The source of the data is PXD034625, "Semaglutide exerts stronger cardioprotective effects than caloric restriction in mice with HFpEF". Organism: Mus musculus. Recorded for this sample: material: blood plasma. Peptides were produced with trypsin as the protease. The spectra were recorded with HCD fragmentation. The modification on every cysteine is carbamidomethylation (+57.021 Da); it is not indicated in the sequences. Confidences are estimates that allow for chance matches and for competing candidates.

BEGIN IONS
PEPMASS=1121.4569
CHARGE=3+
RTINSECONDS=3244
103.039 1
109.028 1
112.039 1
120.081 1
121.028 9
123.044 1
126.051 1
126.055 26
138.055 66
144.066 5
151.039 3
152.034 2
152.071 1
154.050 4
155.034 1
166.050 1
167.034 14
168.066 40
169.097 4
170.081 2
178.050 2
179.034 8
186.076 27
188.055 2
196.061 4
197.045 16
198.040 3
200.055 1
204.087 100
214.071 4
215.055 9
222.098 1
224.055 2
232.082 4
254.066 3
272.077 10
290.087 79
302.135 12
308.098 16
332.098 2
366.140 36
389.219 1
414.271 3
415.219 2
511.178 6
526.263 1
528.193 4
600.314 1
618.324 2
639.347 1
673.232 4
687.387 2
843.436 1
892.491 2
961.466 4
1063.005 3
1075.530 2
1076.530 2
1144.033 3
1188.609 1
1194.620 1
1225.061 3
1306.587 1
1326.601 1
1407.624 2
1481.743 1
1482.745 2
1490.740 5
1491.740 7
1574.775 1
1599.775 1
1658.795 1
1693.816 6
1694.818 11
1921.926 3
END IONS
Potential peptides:
1. N[Glycan:HexNAc3Hex4NeuGc2]STLCDLCIGPLK (prob. 90%)
Modifications: an N-glycan of composition HexNAc3Hex4NeuGc2 on N1 | Monoisotopic mass: 3361.3570 Da | Explained intensity: 67% | Bond coverage: 4 of 12 | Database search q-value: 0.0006
Peak identities: oxonium HexNAc (204.087); oxonium NeuGc-H2O (290.087); oxonium HexNAc fragment (138.055); oxonium HexNAc-2H2O (168.066); oxonium HexHexNAc (366.140); oxonium HexNAc-H2O (186.076); oxonium NeuGc (308.098); Y1 M+1 (1694.818); Y0 M+1 (1491.740); Y1 (1693.816); oxonium HexNAc fragment (144.066); Y0 (1490.740); oxonium Hex2HexNAc (528.193); y4 (414.271); y9 M+1 (1076.530); y9 (1075.530); y6 (687.387); y10 (1188.609); b12-H2O (1326.601)